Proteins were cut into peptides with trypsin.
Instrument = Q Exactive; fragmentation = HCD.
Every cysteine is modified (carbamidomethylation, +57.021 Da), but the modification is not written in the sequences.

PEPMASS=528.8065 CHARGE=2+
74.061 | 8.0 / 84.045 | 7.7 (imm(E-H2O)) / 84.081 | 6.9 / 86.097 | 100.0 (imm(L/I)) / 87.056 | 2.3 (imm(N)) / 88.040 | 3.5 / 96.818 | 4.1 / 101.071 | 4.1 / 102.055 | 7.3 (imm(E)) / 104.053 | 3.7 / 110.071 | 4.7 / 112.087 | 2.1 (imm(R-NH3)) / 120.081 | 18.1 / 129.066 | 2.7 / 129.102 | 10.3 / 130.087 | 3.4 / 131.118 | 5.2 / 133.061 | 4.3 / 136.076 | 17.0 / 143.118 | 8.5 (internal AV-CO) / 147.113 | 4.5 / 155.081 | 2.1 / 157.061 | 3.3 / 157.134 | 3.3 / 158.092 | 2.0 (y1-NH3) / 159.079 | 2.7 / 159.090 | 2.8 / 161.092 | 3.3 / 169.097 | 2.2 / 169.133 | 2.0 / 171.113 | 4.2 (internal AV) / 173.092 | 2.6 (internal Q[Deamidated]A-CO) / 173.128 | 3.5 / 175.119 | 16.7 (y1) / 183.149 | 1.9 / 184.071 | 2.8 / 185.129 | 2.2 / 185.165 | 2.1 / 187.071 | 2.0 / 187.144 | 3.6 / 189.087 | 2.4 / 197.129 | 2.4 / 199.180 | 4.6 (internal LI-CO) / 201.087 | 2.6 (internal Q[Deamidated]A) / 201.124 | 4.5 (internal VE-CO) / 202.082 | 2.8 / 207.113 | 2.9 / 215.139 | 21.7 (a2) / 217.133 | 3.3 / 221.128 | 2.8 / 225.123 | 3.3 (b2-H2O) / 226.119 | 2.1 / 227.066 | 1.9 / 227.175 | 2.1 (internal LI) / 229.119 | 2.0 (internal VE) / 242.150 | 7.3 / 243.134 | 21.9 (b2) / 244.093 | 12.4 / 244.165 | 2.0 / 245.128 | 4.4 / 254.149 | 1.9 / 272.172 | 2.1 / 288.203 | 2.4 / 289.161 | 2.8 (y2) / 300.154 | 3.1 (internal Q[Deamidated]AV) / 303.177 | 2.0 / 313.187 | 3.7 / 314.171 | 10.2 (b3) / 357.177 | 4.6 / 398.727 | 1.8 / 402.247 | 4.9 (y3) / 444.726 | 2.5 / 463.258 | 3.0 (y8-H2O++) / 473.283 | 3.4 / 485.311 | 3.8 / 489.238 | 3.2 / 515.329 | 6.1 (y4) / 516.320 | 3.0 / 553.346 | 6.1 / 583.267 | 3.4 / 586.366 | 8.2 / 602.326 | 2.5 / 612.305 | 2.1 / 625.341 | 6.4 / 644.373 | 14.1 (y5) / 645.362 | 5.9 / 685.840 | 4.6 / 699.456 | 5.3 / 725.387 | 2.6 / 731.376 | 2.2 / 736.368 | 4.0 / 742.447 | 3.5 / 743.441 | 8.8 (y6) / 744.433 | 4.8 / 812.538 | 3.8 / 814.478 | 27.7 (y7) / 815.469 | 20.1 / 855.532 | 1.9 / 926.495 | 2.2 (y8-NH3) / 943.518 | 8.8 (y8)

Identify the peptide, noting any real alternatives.
1. IQ[Deamidated]AVELINR (0.98)

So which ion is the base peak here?
m/z 86.097 is assigned as imm(L/I), that is, the immonium ion of leucine or isoleucine.

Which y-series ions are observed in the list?
y1, y2, y3, y4, y5, y6, y7 and y8.

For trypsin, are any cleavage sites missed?
Missed cleavages: none.